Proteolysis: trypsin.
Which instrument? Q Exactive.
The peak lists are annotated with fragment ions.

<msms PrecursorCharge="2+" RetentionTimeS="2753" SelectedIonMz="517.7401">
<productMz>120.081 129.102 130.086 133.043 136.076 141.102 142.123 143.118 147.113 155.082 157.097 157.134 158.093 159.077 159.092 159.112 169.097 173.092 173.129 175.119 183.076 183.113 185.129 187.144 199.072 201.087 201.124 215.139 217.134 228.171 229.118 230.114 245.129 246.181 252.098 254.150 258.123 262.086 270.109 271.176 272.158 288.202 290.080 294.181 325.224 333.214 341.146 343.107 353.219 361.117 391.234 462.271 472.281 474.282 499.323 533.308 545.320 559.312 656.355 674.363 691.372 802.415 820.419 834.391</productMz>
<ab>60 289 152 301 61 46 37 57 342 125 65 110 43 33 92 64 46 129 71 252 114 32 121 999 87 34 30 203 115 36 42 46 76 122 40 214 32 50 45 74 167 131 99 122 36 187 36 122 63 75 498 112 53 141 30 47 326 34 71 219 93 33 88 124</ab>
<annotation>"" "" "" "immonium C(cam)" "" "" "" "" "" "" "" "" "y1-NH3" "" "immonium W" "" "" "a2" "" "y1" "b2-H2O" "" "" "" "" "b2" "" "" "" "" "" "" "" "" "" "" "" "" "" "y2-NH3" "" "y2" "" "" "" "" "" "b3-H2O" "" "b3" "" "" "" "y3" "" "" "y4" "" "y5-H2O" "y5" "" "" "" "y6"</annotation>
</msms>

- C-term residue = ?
  Arginine, symbol R.

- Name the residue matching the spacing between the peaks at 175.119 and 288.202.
  Gap: 113.083 | Match: leucine or isoleucine (L/I) | Residue mass: 113.084

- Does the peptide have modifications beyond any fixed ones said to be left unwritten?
  Yes. Mods: carbamidomethylation on C3.

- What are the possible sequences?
  EAC[Carbamidomethyl]EAWLR (prob. 0.99)
Looks chimeric with: TLESAAAPFK [z=2] - y1 147.11, b2 215.14, y2 294.18, y3 391.23, y4 462.27, y5 533.31, y7 691.37, y8 820.42